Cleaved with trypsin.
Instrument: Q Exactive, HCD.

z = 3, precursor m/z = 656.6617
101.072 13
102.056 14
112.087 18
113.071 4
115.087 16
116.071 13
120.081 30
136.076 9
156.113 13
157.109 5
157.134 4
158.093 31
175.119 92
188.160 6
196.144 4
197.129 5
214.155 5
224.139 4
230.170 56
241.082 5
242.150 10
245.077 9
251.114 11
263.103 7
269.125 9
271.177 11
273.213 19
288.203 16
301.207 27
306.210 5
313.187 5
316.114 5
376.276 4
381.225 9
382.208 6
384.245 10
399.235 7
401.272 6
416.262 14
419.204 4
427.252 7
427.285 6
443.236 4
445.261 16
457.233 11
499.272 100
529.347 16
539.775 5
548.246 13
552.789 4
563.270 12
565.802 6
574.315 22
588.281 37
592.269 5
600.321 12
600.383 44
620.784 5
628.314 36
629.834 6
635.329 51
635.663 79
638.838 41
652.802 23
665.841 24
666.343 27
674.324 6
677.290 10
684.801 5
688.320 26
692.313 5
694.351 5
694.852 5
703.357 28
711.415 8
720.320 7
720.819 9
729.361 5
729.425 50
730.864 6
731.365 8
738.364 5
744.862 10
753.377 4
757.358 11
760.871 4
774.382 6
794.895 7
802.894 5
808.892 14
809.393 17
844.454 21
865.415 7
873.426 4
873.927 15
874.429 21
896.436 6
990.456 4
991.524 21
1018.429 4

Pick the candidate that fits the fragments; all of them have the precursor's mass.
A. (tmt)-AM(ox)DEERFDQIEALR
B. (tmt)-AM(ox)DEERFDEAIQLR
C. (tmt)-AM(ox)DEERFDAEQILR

B fits best. b and y ions that find a matching peak: 12 for A, 17 for B and 14 for C.

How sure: almost certain, 99%
Fragment assignments:
- 101.072: immonium Q
- 102.056: immonium E
- 112.087: immonium R-NH3
- 120.081: immonium F
- 157.109: y1-H2O
- 158.093: y1-NH3
- 175.119: y1
- 230.170: intact tag
- 271.177: y2-NH3
- 273.213: a1
- 288.203: y2
- 301.207: b1
- 313.187: int AIQ
- 316.114: int DEA
- 384.245: b2-CH4SO
- 399.235: y3-NH3
- 416.262: y3
- 419.204: int RFD
- 499.272: b3-CH4SO
- 529.347: y4
- 548.246: int ERFD
- 563.270: b3
- 565.802: y9-NH3++
- 574.315: y9++
- 600.383: y5
- 628.314: b4-CH4SO
- 629.834: y10-H2O++
- 635.329: precursor-CH4SO+++
- 635.663: precursor-CH4SO+++ 13C
- 638.838: y10++
- 684.801: b9++
- 692.313: b4
- 694.351: y11-H2O++
- 694.852: y11-NH3++
- 703.357: y11++
- 711.415: y6-H2O
- 720.320: b10++
- 720.819: b10++ 13C
- 729.425: y6
- 757.358: b5-CH4SO
- 760.871: y12++
- 844.454: y7
- 991.524: y8